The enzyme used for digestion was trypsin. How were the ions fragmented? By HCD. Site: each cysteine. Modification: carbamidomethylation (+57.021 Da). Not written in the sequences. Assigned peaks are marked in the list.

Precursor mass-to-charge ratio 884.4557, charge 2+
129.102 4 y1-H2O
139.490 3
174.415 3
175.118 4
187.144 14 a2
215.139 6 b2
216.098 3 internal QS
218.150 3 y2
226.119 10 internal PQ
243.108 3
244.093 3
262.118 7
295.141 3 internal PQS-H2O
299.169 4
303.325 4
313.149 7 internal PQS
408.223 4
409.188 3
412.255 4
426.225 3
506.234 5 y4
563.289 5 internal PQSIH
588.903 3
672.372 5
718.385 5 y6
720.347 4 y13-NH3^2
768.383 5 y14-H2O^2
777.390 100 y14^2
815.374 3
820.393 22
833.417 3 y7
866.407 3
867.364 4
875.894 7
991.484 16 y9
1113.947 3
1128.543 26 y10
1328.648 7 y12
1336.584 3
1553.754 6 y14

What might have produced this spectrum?
TIPQSIHGTDVLCQAK - 99%

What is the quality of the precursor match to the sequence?
Computed m/z 884.4565, giving -0.9 ppm error.